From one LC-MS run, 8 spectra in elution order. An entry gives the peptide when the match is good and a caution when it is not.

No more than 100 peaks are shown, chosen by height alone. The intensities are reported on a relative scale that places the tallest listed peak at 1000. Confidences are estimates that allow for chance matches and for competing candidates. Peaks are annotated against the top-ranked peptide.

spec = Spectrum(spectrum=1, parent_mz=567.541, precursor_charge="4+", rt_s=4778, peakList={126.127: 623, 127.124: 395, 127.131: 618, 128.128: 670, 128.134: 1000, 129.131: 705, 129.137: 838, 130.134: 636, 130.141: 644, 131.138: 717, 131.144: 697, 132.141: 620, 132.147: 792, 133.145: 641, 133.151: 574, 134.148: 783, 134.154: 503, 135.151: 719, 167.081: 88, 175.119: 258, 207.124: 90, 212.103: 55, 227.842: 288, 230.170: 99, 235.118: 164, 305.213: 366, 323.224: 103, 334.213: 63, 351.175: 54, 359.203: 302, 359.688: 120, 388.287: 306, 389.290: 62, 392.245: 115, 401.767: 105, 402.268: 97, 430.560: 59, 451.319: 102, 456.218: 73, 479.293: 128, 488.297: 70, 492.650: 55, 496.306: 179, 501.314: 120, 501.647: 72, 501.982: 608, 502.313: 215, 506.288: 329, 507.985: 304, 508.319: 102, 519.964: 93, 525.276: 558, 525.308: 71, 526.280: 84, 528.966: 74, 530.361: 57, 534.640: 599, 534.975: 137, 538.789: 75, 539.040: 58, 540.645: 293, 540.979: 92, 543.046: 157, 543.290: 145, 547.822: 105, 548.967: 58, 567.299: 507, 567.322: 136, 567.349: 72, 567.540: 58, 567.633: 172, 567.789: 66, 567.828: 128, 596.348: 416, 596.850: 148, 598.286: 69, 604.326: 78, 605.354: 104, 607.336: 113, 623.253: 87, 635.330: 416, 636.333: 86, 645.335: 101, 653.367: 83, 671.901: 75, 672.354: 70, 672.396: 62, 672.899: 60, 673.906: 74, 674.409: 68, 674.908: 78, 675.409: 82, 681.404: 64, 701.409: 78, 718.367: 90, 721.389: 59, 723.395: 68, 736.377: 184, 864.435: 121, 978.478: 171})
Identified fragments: 175.119 [y1 +R], 359.203 [y3 +PS], 623.253 [y5 +PS[+79.9663]], 645.335 [y8++ +PHK[+304.2071]], 430.560 [y8+++], 392.245 [b1 +[+304.2071]-S], 506.288 [b2 +N], 635.330 [b3 +E], 736.377 [b4 +T], 864.435 [b5 +Q], 978.478 [b6 +N], 548.967 [b9+++ +PHK[+304.2071]], 525.276 [y5-H3PO4], 479.293 [y6-H3PO4++], 547.822 [y7-H3PO4++], 596.348 [y8-H3PO4++], 653.367 [y9-H3PO4++], 718.367 [b4-H2O], 598.286 [b8-NH3++], 607.336 [a3], 543.046 [prec-H3PO4++++], 567.540 [prec++++], 305.213 [intact tag], 126.127 [tag reporter], 127.124 [tag reporter], 127.131 [tag reporter], 128.128 [tag reporter], 128.134 [tag reporter], 129.131 [tag reporter], 129.137 [tag reporter], 130.134 [tag reporter], 130.141 [tag reporter], 131.138 [tag reporter], 131.144 [tag reporter], 132.141 [tag reporter], 132.147 [tag reporter], 133.145 [tag reporter], 133.151 [tag reporter], 134.148 [tag reporter], 134.154 [tag reporter], 135.151 [tag reporter], 526.280 [y5-H3PO4 iso1], 567.789 [prec++++ iso1], 596.850 [y8-H3PO4++ iso1], 636.333 [b3 iso1]
Ranked matches: {"[+304.2071]-SNETQNPHK[+304.2071]PS[+79.9663]PSR": "99%"}
Mods: a TMTpro tag on the N-terminus, a TMTpro tag on K9 and phosphorylation on S11 | Source protein: DNA-directed primase/polymerase protein (PRIMPOL, Q96LW4) | Species: Homo sapiens | Observed mass: 2266.135 Da

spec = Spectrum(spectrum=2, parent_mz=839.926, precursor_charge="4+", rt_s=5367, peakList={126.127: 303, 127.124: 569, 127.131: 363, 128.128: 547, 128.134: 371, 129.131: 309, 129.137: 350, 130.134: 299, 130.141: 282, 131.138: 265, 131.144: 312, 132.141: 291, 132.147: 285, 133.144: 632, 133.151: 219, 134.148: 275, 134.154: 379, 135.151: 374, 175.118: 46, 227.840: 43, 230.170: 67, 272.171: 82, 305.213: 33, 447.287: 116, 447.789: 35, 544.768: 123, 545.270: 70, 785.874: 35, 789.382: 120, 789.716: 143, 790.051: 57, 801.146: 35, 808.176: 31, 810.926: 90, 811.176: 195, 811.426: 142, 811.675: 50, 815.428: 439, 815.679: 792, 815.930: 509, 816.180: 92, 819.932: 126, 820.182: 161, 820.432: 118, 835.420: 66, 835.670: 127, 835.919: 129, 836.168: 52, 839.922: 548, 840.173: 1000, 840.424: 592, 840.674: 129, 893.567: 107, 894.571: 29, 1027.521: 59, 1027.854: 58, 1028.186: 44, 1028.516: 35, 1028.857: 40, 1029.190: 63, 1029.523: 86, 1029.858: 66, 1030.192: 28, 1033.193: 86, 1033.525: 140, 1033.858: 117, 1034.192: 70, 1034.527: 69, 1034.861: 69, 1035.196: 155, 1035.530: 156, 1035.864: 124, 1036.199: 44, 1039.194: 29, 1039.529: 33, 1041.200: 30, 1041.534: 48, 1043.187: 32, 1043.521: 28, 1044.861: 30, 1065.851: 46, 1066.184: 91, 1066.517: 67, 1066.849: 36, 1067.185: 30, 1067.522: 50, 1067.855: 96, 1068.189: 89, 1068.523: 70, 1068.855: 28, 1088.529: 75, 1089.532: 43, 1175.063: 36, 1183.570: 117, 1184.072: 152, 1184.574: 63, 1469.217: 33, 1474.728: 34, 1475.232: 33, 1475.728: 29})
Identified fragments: 175.118 [y1 +R], 272.171 [y2 +P], 1088.529 [y9], 544.768 [y9++], 1183.570 [y18++], 789.382 [y18+++], 1175.063 [y18-NH3++], 893.567 [b3-H3PO4], 447.287 [b3-H3PO4++], 815.428 [prec-H3PO4++++], 835.420 [prec-H2O++++], 835.670 [prec-NH3++++], 839.922 [prec++++], 305.213 [intact tag], 126.127 [tag reporter], 127.124 [tag reporter], 127.131 [tag reporter], 128.128 [tag reporter], 128.134 [tag reporter], 129.131 [tag reporter], 129.137 [tag reporter], 130.134 [tag reporter], 130.141 [tag reporter], 131.138 [tag reporter], 131.144 [tag reporter], 132.141 [tag reporter], 132.147 [tag reporter], 133.144 [tag reporter], 133.151 [tag reporter], 134.148 [tag reporter], 134.154 [tag reporter], 135.151 [tag reporter], 447.789 [b3-H3PO4++ iso1], 545.270 [y9++ iso1], 789.716 [y18+++ iso1], 790.051 [y18+++ iso2], 815.679 [prec-H3PO4++++ iso1], 815.930 [prec-H3PO4++++ iso2], 816.180 [prec-H3PO4++++ iso3], 835.919 [prec-NH3++++ iso1], 836.168 [prec-NH3++++ iso2], 840.173 [prec++++ iso1], 840.424 [prec++++ iso2], 840.674 [prec++++ iso3], 894.571 [b3-H3PO4 iso1], 1089.532 [y9 iso1], 1184.072 [y18++ iso1], 1184.574 [y18++ iso2]
Ranked matches: {"[+304.2071]-K[+304.2071]SS[+79.9663]PSK[+304.2071]ENESSDSEEEVSRPR": "90%", "[+304.2071]-K[+304.2071]S[+79.9663]SPSK[+304.2071]ENESSDSEEEVSRPR": "5%"}
The doubt is over which residue is modified.
Mods: a TMTpro tag on the N-terminus, a TMTpro tag on K1, phosphorylation on S3 and a TMTpro tag on K6 | Source protein: Nipped-B-like protein (NIPBL, Q6KC79) | Species: Homo sapiens | Observed mass: 3355.675 Da

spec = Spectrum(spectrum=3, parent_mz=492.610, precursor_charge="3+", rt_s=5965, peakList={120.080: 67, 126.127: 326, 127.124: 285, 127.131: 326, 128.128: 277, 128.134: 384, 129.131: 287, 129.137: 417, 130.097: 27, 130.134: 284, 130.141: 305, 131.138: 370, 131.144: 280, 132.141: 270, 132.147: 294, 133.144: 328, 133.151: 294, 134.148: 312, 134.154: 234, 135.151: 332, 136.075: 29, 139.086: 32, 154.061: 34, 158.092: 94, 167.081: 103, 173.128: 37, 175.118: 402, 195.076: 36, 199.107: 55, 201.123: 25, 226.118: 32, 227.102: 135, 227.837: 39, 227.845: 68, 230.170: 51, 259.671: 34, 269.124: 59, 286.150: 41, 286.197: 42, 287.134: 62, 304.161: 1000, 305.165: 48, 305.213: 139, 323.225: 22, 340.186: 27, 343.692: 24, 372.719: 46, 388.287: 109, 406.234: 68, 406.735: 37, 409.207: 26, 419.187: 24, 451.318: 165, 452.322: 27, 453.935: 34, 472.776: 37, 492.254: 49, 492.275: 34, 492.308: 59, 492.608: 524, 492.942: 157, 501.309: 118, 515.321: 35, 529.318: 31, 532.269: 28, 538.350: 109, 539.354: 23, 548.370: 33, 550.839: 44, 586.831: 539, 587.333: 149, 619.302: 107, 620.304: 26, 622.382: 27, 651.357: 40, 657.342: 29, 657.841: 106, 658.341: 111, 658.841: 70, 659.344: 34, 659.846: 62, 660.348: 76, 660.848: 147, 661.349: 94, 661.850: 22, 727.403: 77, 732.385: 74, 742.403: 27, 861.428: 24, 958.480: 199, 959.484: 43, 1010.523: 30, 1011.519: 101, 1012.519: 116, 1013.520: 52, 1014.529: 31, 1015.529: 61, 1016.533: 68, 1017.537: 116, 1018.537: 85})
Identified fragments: 175.118 [y1 +R], 304.161 [y2 +E], 419.187 [y3 +D], 532.269 [y4 +L], 619.302 [y5 +S], 732.385 [y6 +I], 861.428 [y7 +E], 958.480 [y8 +P], 259.671 [b2++ +[+304.2071]-GR], 372.719 [b4++ +PE], 472.776 [b6++ +IS], 529.318 [b7++ +L], 586.831 [b8++ +D], 651.357 [b9++ +E], 158.092 [y1-NH3], 286.150 [y2-H2O], 287.134 [y2-NH3], 501.309 [b2-NH3], 727.403 [b4-NH3], 492.608 [prec+++], 173.128 [internal IS-CO], 199.107 [internal PE-CO], 201.123 [internal IS], 227.102 [internal PE], 340.186 [internal PEI], 305.213 [intact tag], 126.127 [tag reporter], 127.124 [tag reporter], 127.131 [tag reporter], 128.128 [tag reporter], 128.134 [tag reporter], 129.131 [tag reporter], 129.137 [tag reporter], 130.134 [tag reporter], 130.141 [tag reporter], 131.138 [tag reporter], 131.144 [tag reporter], 132.141 [tag reporter], 132.147 [tag reporter], 133.144 [tag reporter], 133.151 [tag reporter], 134.148 [tag reporter], 134.154 [tag reporter], 135.151 [tag reporter], 305.165 [y2 iso1], 492.942 [prec+++ iso1], 587.333 [b8++ iso1], 620.304 [y5 iso1], 959.484 [y8 iso1]
Ranked matches: {"[+304.2071]-GRPEISLDER": "99%"}
Mods: a TMTpro tag on the N-terminus | Source protein: Histone-lysine N-methyltransferase SETD2 (SETD2, Q9BYW2) | Species: Homo sapiens | Observed mass: 1474.808 Da

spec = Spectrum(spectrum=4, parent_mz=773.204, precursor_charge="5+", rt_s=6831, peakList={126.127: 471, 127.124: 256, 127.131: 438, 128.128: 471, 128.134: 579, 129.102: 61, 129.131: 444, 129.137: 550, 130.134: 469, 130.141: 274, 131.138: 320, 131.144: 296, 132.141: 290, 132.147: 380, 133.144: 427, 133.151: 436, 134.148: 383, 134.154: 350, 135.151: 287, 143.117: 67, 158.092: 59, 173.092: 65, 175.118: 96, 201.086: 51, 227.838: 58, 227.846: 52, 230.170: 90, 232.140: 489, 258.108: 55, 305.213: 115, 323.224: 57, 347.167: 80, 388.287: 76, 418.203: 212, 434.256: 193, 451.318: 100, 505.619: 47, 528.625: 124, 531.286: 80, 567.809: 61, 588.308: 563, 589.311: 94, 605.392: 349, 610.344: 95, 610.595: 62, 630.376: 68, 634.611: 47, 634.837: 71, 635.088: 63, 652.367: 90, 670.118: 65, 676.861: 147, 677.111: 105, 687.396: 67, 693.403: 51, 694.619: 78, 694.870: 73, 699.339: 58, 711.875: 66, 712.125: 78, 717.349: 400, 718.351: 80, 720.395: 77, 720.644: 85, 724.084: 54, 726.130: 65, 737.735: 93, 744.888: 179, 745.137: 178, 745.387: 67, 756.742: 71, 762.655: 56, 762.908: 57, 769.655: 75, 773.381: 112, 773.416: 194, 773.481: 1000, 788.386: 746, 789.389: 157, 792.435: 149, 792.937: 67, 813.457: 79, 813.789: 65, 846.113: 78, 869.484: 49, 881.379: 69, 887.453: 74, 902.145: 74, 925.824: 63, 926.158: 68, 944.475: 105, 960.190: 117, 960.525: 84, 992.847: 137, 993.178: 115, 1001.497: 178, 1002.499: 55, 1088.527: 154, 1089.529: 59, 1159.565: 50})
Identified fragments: 175.118 [y1 +R], 232.140 [y2 +G], 434.256 [b1 +[+304.2071]-E], 630.376 [b3 +PV], 687.396 [b4 +G], 693.403 [b7++ +HK[+304.2071]E], 505.619 [b8+++ +E], 737.735 [b11+++ +S[+79.9663]PK[+304.2071]], 756.742 [b12+++ +G], 846.113 [b16+++], 902.145 [b18+++ +PA], 925.824 [b19+++ +A], 992.847 [b22+++ +SGG], 158.092 [y1-NH3], 699.339 [y7-NH3], 792.435 [b9-H3PO4++], 258.108 [internal AEG], 305.213 [intact tag], 126.127 [tag reporter], 127.124 [tag reporter], 127.131 [tag reporter], 128.128 [tag reporter], 128.134 [tag reporter], 129.131 [tag reporter], 129.137 [tag reporter], 130.134 [tag reporter], 130.141 [tag reporter], 131.138 [tag reporter], 131.144 [tag reporter], 132.141 [tag reporter], 132.147 [tag reporter], 133.144 [tag reporter], 133.151 [tag reporter], 134.148 [tag reporter], 134.154 [tag reporter], 135.151 [tag reporter], 792.937 [b9-H3PO4++ iso1], 926.158 [b19+++ iso1], 993.178 [b22+++ iso1]
Ranked matches: {"[+304.2071]-EPVGHK[+304.2071]EES[+79.9663]PK[+304.2071]GPGGGPAASGGVAEGIANGR": "90%", "[+304.2071]-EPVGHK[+304.2071]EESPK[+304.2071]GPGGGPAAS[+79.9663]GGVAEGIANGR": "5%"}
The doubt is over which residue is modified.
Mods: a TMTpro tag on the N-terminus, a TMTpro tag on K6, phosphorylation on S9 and a TMTpro tag on K11 | Source protein: Storkhead-box protein 2 (STOX2, Q9P2F5) | Species: Homo sapiens | Observed mass: 3860.984 Da

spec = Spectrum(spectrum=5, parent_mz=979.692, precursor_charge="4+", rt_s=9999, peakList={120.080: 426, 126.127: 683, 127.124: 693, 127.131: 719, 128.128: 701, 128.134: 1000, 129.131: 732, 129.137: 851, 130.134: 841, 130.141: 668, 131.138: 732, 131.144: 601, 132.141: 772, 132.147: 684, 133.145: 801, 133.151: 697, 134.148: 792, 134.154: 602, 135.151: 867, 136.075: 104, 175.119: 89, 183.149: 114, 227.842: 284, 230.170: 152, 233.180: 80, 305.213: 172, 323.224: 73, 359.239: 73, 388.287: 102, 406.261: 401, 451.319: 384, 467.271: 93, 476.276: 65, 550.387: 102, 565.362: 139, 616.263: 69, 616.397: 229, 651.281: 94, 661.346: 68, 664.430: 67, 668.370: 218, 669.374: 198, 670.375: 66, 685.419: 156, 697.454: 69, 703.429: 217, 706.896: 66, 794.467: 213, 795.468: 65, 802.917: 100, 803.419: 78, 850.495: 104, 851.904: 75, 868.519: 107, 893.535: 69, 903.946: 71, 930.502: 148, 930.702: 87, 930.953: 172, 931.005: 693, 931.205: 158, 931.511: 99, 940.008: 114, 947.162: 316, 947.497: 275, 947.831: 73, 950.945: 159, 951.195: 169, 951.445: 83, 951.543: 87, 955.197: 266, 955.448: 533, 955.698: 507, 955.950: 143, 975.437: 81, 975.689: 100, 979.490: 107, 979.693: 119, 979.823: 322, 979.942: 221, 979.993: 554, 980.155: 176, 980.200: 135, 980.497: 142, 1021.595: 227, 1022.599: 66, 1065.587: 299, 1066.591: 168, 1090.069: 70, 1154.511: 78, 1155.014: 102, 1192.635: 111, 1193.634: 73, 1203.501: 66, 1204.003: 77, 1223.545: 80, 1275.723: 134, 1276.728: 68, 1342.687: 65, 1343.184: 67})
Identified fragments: 451.319 [y1 +K[+304.2071]], 565.362 [y2 +N], 794.467 [y4 +TQ], 893.535 [y5 +V], 1021.595 [y7 +GA], 851.904 [y12++], 406.261 [b1 +[+304.2071]-T], 616.397 [b3 +PL], 703.429 [b4 +S], 850.495 [b5 +F], 951.543 [b6 +T], 1065.587 [b7 +N], 1275.723 [b9 +PL], 706.896 [b10++ +H], 802.917 [y12-H3PO4++], 903.946 [y14-H3PO4++], 1203.501 [y19-H3PO4++], 685.419 [b4-H2O], 955.197 [prec-H3PO4++++], 975.437 [prec-NH3++++], 979.693 [prec++++], 120.080 [imm(F)], 305.213 [intact tag], 126.127 [tag reporter], 127.124 [tag reporter], 127.131 [tag reporter], 128.128 [tag reporter], 128.134 [tag reporter], 129.131 [tag reporter], 129.137 [tag reporter], 130.134 [tag reporter], 130.141 [tag reporter], 131.138 [tag reporter], 131.144 [tag reporter], 132.141 [tag reporter], 132.147 [tag reporter], 133.145 [tag reporter], 133.151 [tag reporter], 134.148 [tag reporter], 134.154 [tag reporter], 135.151 [tag reporter], 795.468 [y4 iso1], 803.419 [y12-H3PO4++ iso1], 955.448 [prec-H3PO4++++ iso1], 955.698 [prec-H3PO4++++ iso2], 955.950 [prec-H3PO4++++ iso3], 975.689 [prec-NH3++++ iso1], 979.942 [prec++++ iso1], 980.200 [prec++++ iso2], 1022.599 [y7 iso1], 1066.591 [b7 iso1], 1204.003 [y19-H3PO4++ iso1], 1276.728 [b9 iso1]
Ranked matches: {"[+304.2071]-TPLSFTNPLHSDDS[+79.9663]DSDERNS[+79.9663]DGAVTQNK[+304.2071]": "95%"}
Mods: a TMTpro tag on the N-terminus, phosphorylation on S14, phosphorylation on S21 and a TMTpro tag on K29 | Source protein: Tyrosine-protein phosphatase non-receptor type 12 (PTPN12, Q05209) | Species: Homo sapiens | Observed mass: 3914.739 Da

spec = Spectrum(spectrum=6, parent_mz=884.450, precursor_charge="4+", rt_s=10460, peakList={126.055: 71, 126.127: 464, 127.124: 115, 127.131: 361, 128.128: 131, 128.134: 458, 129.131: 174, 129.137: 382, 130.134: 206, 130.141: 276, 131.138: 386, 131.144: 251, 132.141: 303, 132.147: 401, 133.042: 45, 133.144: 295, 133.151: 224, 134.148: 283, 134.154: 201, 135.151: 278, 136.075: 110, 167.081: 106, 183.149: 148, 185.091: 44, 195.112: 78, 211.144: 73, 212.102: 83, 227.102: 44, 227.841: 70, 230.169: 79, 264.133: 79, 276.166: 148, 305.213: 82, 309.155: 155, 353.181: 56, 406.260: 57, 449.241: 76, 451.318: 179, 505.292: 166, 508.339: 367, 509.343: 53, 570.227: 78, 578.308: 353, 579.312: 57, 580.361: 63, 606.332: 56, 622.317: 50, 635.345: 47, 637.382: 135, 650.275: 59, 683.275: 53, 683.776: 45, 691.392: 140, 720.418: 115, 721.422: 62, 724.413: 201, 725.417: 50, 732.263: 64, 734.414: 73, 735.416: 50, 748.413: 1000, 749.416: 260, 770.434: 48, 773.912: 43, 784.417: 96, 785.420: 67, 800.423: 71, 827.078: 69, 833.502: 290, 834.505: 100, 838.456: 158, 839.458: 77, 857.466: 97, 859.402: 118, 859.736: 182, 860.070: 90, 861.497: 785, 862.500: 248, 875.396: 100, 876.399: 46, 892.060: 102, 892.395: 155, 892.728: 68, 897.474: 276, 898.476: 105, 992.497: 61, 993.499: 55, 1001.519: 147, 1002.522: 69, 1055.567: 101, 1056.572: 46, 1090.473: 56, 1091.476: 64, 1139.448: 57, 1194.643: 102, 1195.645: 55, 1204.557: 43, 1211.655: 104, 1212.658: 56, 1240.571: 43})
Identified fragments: 276.166 [y2 +TR], 800.423 [y8], 897.474 [y9 +P], 449.241 [y9++], 1194.643 [y12 +PSL], 773.912 [y16++], 505.292 [b2 +[+304.2071]-AE], 770.434 [b5 +PPA], 857.466 [b6 +S], 1055.567 [b8 +PT], 305.213 [intact tag], 126.127 [tag reporter], 127.124 [tag reporter], 127.131 [tag reporter], 128.128 [tag reporter], 128.134 [tag reporter], 129.131 [tag reporter], 129.137 [tag reporter], 130.134 [tag reporter], 130.141 [tag reporter], 131.138 [tag reporter], 131.144 [tag reporter], 132.141 [tag reporter], 132.147 [tag reporter], 133.144 [tag reporter], 133.151 [tag reporter], 134.148 [tag reporter], 134.154 [tag reporter], 135.151 [tag reporter], 898.476 [y9 iso1], 1056.572 [b8 iso1], 1195.645 [y12 iso1]
Ranked matches: {"[+304.2071]-AEPPASPTPPS[+79.9663]PPPPPSPPASPSLPPAGAIDTR": "45%", "[+304.2071]-AEPPASPTPPSPPPPPS[+79.9663]PPASPSLPPAGAIDTR": "35%", "[+304.2071]-AEPPASPTPPSPPPPPSPPAS[+79.9663]PSLPPAGAIDTR": "10%"}
The doubt is over which residue is modified.
Source protein: Protein phosphatase 1 regulatory subunit 37 (PPP1R37, O75864) | Species: Homo sapiens | Observed mass: 3533.771 Da

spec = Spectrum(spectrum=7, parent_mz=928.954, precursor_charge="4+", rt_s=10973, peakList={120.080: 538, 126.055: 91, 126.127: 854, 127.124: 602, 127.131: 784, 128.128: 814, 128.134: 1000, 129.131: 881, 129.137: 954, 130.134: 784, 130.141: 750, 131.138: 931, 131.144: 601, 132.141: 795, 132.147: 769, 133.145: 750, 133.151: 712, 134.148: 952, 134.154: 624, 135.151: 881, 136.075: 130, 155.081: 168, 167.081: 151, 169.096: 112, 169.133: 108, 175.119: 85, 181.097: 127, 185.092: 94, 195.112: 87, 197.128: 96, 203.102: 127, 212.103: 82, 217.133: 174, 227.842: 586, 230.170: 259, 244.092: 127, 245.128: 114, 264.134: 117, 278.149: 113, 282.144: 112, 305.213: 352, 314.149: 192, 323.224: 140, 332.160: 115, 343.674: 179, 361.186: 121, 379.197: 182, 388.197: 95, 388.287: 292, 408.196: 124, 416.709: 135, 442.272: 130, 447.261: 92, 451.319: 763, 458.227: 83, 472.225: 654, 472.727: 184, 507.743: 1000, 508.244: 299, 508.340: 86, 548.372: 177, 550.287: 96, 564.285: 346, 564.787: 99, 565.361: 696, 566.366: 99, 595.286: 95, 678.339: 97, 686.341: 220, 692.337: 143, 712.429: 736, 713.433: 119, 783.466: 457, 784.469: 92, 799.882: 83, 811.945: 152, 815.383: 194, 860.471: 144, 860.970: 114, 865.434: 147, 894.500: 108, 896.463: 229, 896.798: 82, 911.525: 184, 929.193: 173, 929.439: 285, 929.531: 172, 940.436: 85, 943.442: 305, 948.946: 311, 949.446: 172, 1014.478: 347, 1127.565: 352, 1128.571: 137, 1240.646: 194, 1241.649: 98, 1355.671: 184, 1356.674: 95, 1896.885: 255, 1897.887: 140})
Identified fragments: 451.319 [y1 +K[+304.2071]], 565.361 [y2 +N], 712.429 [y3 +F], 783.466 [y4 +A], 911.525 [y5 +Q], 811.945 [y12++], 860.471 [y13++ +P], 442.272 [b1 +[+304.2071]-H], 686.341 [b3 +ED], 343.674 [b3++], 815.383 [b4 +E], 408.196 [b4++], 943.442 [b5 +Q], 472.225 [b5++], 1014.478 [b6 +A], 507.743 [b6++], 1127.565 [b7 +L], 564.285 [b7++], 1240.646 [b8 +L], 1355.671 [b9 +D], 678.339 [b9++], 894.500 [y5-NH3], 167.081 [internal PS-H2O], 185.092 [internal PS], 195.112 [internal PP], 217.133 [internal PF-CO], 244.092 [internal DQ], 245.128 [internal PF], 264.134 [internal PPS-H2O], 282.144 [internal PPS], 314.149 [internal SPF-H2O], 332.160 [internal SPF], 379.197 [internal PPPS], 120.080 [imm(F)], 305.213 [intact tag], 126.127 [tag reporter], 127.124 [tag reporter], 127.131 [tag reporter], 128.128 [tag reporter], 128.134 [tag reporter], 129.131 [tag reporter], 129.137 [tag reporter], 130.134 [tag reporter], 130.141 [tag reporter], 131.138 [tag reporter], 131.144 [tag reporter], 132.141 [tag reporter], 132.147 [tag reporter], 133.145 [tag reporter], 133.151 [tag reporter], 134.148 [tag reporter], 134.154 [tag reporter], 135.151 [tag reporter], 472.727 [b5++ iso1], 508.244 [b6++ iso1], 564.787 [b7++ iso1], 566.366 [y2 iso1], 713.433 [y3 iso1], 784.469 [y4 iso1], 860.970 [y13++ iso1], 1128.571 [b7 iso1], 1241.649 [b8 iso1], 1356.674 [b9 iso1]
Ranked matches: {"[+304.2071]-HEDEQALLDQNSQT[+79.9663]PPPSPFSVQAFNK[+304.2071]": "50%", "[+304.2071]-HEDEQALLDQNS[+79.9663]QTPPPSPFSVQAFNK[+304.2071]": "35%"}
The doubt is over which residue is modified.
Source protein: E3 ubiquitin-protein ligase MYCBP2 (MYCBP2, O75592) | Species: Homo sapiens | Observed mass: 3711.787 Da

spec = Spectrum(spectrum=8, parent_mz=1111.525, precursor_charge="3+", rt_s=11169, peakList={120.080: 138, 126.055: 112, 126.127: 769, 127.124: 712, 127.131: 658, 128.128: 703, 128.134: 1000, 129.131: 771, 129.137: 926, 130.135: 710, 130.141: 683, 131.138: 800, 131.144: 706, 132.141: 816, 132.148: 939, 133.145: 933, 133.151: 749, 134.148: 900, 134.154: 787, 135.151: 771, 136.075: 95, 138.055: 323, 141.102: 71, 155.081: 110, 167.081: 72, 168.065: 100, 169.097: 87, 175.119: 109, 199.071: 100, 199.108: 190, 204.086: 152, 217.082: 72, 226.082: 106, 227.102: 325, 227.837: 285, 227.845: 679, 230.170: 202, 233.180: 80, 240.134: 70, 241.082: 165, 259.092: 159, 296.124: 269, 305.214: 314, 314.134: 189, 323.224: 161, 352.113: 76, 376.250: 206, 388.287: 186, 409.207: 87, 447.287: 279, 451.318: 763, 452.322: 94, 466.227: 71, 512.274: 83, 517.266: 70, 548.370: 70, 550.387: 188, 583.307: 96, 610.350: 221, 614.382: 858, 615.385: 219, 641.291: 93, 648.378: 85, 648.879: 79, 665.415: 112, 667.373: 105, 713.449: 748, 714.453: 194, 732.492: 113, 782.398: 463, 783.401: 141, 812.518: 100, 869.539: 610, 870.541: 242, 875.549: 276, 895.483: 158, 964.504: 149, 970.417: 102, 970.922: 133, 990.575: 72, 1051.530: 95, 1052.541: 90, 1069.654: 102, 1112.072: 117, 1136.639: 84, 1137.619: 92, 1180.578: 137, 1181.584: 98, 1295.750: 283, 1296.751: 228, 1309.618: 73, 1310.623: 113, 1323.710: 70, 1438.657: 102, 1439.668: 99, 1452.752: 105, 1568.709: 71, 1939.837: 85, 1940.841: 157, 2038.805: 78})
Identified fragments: 451.318 [y1 +K[+304.2071]], 614.382 [y2 +Y], 713.449 [y3 +V], 812.518 [y4 +V], 869.539 [y5 +G], 1069.654 [y7 +SL], 1295.750 [y9 +PE], 648.378 [y9++], 376.250 [b1 +[+304.2071]-A], 447.287 [b2 +A], 610.350 [b3 +Y], 667.373 [b4 +G], 782.398 [b5 +D], 895.483 [b6 +L], 964.504 [b7-H3PO4], 1051.530 [b8-H3PO4], 1180.578 [b9-H3PO4], 1309.618 [b10-H3PO4], 1438.657 [b11-H3PO4], 1939.837 [b15-H3PO4], 199.071 [internal SE-H2O], 199.108 [internal EP-CO], 217.082 [internal SE], 227.102 [internal EP], 241.082 [internal EE-H2O], 259.092 [internal EE], 296.124 [internal PES-H2O], 314.134 [internal PES], 583.307 [internal PESLGV], 136.075 [imm(Y)], 305.214 [intact tag], 126.127 [tag reporter], 127.124 [tag reporter], 127.131 [tag reporter], 128.128 [tag reporter], 128.134 [tag reporter], 129.131 [tag reporter], 129.137 [tag reporter], 130.135 [tag reporter], 130.141 [tag reporter], 131.138 [tag reporter], 131.144 [tag reporter], 132.141 [tag reporter], 132.148 [tag reporter], 133.145 [tag reporter], 133.151 [tag reporter], 134.148 [tag reporter], 134.154 [tag reporter], 135.151 [tag reporter], 452.322 [y1 iso1], 615.385 [y2 iso1], 648.879 [y9++ iso1], 714.453 [y3 iso1], 783.401 [b5 iso1], 870.541 [y5 iso1], 1052.541 [b8-H3PO4 iso1], 1181.584 [b9-H3PO4 iso1], 1296.751 [y9 iso1], 1310.623 [b10-H3PO4 iso1], 1439.668 [b11-H3PO4 iso1], 1940.841 [b15-H3PO4 iso1]
Ranked matches: {"[+304.2071]-AAYGDLS[+79.9663]SEEEEENEPESLGVVYK[+304.2071]": "75%", "[+304.2071]-AAYGDLSS[+79.9663]EEEEENEPESLGVVYK[+304.2071]": "20%"}
The doubt is over which residue is modified.
Source protein: E3 ubiquitin-protein ligase RNF113A (RNF113A, O15541) | Species: Homo sapiens | Observed mass: 3331.553 Da

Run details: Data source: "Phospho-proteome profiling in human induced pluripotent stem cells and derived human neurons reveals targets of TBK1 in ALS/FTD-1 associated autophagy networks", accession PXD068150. Organism(s): Homo sapiens. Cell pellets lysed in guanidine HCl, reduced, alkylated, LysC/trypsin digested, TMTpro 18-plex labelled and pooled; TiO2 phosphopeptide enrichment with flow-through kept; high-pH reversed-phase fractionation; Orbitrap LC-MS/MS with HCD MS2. Experimental condition: method: TMTpro 18-plex, Orbitrap HCD MS2. Enzyme: trypsin. Fragmented using HCD.